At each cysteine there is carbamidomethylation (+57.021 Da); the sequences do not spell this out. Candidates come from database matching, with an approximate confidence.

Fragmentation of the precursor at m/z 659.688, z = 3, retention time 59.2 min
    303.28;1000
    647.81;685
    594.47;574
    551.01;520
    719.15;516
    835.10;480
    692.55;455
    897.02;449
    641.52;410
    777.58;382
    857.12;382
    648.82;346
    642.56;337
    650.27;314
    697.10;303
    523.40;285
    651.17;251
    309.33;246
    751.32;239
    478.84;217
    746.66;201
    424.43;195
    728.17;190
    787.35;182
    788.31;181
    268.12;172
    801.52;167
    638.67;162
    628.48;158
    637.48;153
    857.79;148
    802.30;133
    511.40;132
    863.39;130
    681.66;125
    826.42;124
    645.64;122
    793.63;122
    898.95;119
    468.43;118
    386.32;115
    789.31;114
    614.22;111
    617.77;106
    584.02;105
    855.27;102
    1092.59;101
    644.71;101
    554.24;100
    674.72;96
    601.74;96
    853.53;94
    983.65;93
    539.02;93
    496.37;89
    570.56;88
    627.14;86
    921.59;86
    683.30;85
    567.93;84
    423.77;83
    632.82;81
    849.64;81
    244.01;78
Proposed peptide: LASTLVHLGEYQAAVDGAR(+6) - 99%
Chemical formula: C80[13C]6H139N25O28 | Neutral mass: 1976.042 Da
Peak identities: 309.33 [y3], 424.43 [y4], 523.40 [y5], 594.47 [y6], 793.63 [y8], 478.84 [y9^2], 628.48 [y12^2], 697.10 [y13^2], 746.66 [y14^2], 853.53 [y16^2], 897.02 [y17^2], 244.01 [b5^2], 511.40 [b10^2], 692.55 [b13^2], 728.17 [b14^2], 777.58 [b15^2], 835.10 [b16^2], 468.43 [b5-H2O], 584.02 [b11-H2O^2], 719.15 [b14-H2O^2]

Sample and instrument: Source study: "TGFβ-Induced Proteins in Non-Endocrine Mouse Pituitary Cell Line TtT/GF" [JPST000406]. Taxonomy: Mus musculus. Conditions of this sample: strain: TtT/GF; material: cultured cells; silac mix: vehicle (light) and SB431542 TGFβ receptor I inhibitor (heavy); fraction: fraction 24. The sample was digested using trypsin. The instrument used was LTQ Orbitrap. Fragment m/z values are accurate only to about 0.5.